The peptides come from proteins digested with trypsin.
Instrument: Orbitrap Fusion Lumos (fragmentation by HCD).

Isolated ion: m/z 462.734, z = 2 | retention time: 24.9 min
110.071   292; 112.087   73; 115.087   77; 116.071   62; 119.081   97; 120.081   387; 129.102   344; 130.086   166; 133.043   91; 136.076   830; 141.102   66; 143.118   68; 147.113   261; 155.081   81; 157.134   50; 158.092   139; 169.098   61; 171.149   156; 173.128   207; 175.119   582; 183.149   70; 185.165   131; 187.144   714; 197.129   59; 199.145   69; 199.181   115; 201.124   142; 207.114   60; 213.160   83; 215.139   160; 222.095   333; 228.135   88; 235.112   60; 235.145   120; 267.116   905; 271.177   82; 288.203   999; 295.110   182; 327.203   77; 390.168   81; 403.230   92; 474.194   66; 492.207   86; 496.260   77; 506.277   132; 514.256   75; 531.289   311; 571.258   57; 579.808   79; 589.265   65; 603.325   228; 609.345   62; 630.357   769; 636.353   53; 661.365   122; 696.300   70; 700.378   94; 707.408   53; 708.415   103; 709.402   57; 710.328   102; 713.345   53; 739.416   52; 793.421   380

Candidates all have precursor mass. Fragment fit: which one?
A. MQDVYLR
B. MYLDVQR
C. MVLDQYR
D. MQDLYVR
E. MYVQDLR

Best fit: E

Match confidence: 99%
Annotation:
  112.087 R-NH3 immonium
  136.076 Y immonium
  158.092 y1-NH3
  175.119 y1
  228.135 int. VQ
  267.116 a2
  271.177 y2-NH3
  288.203 y2
  295.110 b2
  403.230 y3
  531.289 y4
  630.357 y5
  793.421 y6